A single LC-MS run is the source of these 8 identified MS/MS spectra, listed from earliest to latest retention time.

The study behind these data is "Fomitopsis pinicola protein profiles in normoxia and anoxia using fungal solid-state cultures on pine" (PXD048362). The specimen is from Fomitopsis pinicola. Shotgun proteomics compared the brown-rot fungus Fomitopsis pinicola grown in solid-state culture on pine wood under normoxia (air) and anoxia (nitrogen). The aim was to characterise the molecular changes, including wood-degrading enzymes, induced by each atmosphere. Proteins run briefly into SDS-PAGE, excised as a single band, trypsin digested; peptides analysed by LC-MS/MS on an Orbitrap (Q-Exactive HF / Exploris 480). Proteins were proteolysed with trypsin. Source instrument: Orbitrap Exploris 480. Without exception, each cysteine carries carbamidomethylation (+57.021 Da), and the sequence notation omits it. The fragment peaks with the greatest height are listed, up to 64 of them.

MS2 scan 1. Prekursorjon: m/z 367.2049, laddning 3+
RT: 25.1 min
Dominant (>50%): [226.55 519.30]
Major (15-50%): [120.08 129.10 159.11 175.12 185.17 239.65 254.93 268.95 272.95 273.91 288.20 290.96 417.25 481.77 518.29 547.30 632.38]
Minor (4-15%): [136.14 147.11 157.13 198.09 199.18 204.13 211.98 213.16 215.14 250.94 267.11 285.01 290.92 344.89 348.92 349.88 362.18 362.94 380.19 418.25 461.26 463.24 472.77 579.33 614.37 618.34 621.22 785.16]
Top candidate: HELLEFRR
Confidence: 0.95
Measured neutral mass: 1098.593 Da
Peak annotations:
120.08: imm. F
175.12: y1
239.65: y3^2
267.11: b2
362.18: b3-H2O
380.19: b3
417.25: y6^2
461.26: y3-NH3
463.24: b7^2
472.77: y7-H2O^2
481.77: y7^2

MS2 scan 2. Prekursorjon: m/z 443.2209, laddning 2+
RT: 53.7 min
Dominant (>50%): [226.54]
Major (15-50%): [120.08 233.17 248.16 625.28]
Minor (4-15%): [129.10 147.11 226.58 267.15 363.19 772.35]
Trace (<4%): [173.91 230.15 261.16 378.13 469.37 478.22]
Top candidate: LFFDDTK
Confidence: 0.99
Measured neutral mass: 884.427 Da
Peak annotations:
120.08: imm. F
129.10: y1-H2O
147.11: y1
230.15: y2-H2O
233.17: a2
248.16: y2
261.16: b2
363.19: y3
478.22: y4
625.28: y5
772.35: y6

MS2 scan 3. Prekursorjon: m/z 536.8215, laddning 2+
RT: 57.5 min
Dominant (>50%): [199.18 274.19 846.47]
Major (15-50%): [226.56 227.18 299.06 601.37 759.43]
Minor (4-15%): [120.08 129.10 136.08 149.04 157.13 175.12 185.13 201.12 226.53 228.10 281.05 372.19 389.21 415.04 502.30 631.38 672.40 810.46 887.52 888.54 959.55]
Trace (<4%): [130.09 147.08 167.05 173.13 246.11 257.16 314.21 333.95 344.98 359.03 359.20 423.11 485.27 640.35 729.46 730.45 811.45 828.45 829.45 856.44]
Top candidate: LLSSAVLDVR
Confidence: 0.99
From protein: Importin subunit alpha (FOMPIDRAFT_1028341, S8G0Z6)
Measured neutral mass: 1071.628 Da
Peak annotations:
173.13: internal LS-CO
175.12: y1
199.18: a2
201.12: internal LS
227.18: b2
228.10: internal SSA-H2O
246.11: internal SSA
257.16: y2-NH3
274.19: y2
314.21: b3
372.19: y3-NH3
389.21: y3
485.27: y4-NH3
502.30: y4
601.37: y5
672.40: y6
759.43: y7
846.47: y8
959.55: y9

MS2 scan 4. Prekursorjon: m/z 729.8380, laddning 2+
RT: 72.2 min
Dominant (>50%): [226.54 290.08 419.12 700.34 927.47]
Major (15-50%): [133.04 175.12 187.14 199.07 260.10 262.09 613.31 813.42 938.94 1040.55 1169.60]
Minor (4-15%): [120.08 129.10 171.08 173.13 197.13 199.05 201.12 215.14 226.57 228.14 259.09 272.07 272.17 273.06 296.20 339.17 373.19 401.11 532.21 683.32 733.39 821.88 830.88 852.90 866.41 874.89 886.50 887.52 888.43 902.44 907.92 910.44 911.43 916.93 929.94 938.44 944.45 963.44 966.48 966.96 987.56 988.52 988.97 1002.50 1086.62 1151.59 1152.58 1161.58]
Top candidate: CEEINISGSFFR
Confidence: 0.99
Measured neutral mass: 1457.661 Da
Peak annotations:
120.08: imm. F
133.04: a1
173.13: internal IS-CO
175.12: y1
201.12: internal IS
228.14: internal IN
259.09: internal EE
262.09: a2
272.07: b2-H2O
290.08: b2
401.11: b3-H2O
419.12: b3
532.21: b4
613.31: y5
700.34: y6
813.42: y7
910.44: y8-NH3
927.47: y8
1040.55: y9
1151.59: y10-H2O
1152.58: y10-NH3
1169.60: y10

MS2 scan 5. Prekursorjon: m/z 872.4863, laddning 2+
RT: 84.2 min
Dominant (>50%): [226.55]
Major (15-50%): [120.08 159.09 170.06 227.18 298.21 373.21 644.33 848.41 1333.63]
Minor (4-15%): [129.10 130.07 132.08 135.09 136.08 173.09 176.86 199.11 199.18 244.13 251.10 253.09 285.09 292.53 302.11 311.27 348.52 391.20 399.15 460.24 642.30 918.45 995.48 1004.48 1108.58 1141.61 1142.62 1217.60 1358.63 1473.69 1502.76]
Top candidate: TAAFVIPSLQQIDVNK
Confidence: 0.90
From protein: RNA helicase (FOMPIDRAFT_101552, S8DPP3)
Measured neutral mass: 1742.958 Da
Peak annotations:
120.08: imm. F
129.10: y1-H2O
173.09: b2
244.13: b3
391.20: b4
1141.61: y10
1142.62: y10 13C

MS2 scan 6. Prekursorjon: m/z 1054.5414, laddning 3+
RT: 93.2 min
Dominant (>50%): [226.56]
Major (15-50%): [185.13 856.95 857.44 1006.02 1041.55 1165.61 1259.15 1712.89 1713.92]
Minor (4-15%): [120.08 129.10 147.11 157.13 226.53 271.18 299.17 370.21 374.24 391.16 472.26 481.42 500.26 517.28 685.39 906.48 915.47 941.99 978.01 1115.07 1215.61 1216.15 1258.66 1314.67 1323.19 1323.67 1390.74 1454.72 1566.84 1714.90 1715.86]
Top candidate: ALANFESVTFAGAAVPDDLGDRLTEAGVNIK
Confidence: 0.90
From protein: Carrier domain-containing protein (FOMPIDRAFT_142780, S8E041)
Measured neutral mass: 3160.602 Da
Peak annotations:
120.08: imm. F
129.10: y1-H2O
147.11: y1
157.13: a2
185.13: b2
299.17: internal LAN
370.21: b4
374.24: y3
391.16: internal NFE
500.26: b5-NH3
517.28: b5
856.95: y16^2
857.44: y16^2 13C
906.48: y17^2
915.47: b9-H2O
941.99: y18^2
1006.02: y20^2
1041.55: y21^2
1115.07: y22^2
1165.61: y23^2
1258.66: y25^2
1259.15: y25^2 13C
1314.67: y26-NH3^2
1323.19: y26^2
1712.89: y16

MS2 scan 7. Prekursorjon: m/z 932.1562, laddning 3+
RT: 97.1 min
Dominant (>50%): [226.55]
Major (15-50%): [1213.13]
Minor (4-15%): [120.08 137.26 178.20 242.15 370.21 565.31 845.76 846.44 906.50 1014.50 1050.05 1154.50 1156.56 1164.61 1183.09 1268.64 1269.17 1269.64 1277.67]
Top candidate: LQQPSAAATDLQTFIRPYLDQYVR
Confidence: 0.90
From protein: LAG1-DNAbind-domain-containing protein (FOMPIDRAFT_136788, S8FV28)
Measured neutral mass: 2793.447 Da
Peak annotations:
120.08: imm. F
242.15: b2
370.21: b3
565.31: y4
906.50: y14^2
1050.05: y17^2
1164.61: y20^2
1213.13: y21^2
1268.64: y22-NH3^2

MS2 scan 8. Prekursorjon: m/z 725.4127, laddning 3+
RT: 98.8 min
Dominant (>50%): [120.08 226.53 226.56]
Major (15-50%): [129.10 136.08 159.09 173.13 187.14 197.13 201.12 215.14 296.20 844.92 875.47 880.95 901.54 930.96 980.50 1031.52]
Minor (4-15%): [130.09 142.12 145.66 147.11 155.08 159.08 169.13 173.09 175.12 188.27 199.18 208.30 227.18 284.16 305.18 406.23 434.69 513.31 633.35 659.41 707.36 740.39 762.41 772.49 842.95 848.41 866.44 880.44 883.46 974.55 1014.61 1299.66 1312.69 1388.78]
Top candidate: WNKGVLDSFLIEITANILK
Confidence: 0.90
From protein: 6-phosphogluconate dehydrogenase, decarboxylating (FOMPIDRAFT_1021897, S8G1G7)
Measured neutral mass: 2173.216 Da
Peak annotations:
120.08: imm. F
129.10: y1-H2O
130.09: y1-NH3
147.11: y1
159.09: imm. W
187.14: y3^2
659.41: y6
772.49: y7
901.54: y8